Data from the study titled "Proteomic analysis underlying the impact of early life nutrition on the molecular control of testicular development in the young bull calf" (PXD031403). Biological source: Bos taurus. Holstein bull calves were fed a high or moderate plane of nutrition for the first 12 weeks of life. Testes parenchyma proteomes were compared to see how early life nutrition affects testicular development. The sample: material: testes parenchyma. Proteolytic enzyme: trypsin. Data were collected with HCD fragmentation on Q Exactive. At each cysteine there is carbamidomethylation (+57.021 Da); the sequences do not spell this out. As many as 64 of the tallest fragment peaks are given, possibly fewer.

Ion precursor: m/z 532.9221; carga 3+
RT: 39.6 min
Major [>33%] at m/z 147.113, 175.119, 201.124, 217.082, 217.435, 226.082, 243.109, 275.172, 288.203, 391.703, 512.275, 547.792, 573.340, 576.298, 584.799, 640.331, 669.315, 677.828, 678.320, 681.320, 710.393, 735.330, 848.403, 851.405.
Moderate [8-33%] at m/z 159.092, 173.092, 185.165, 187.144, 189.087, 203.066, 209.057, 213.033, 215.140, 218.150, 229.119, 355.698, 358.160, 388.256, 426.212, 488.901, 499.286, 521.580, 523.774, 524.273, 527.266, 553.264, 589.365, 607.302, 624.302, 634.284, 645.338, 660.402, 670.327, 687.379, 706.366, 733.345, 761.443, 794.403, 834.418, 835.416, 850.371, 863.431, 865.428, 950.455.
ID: NQWDNTQHGVELR
Confidence in the match: 0.99
Formula: C67H101N23O23
Precursor mass error: +0.3 ppm
Intensity explained: 27%
Protein match: Utrophin (UTRN, A0AAA9TJR2)
Protein positions: 2320-2332
Protein's organism: Bos taurus
Order not shown by the fragments: N1-Q2, N5-Q7, G9-E11
Annotated peaks: y(10)++ = 584.799, y(2)+ = 288.203, y(11)++ = 677.828, y(6)+ = 710.393, y(5)+ = 573.340, y(1)+ = 175.119, b(2)+ = 243.109, y(11)-NH3++ = 669.315, b(2)-NH3+ = 226.082, y(9)++ = 527.266, W immonium = 159.092, y(6)++ = 355.698, y(4)-NH3+ = 499.286, y(12)-NH3++ = 733.345
Probably co-isolated: EAALGAGFSDK, charge 2, m/z 533.26; its peaks: y(1)+ = 147.113, y(5)+ = 553.264, y(6)+ = 624.302, y(7)+ = 681.320, y(8)+ = 794.403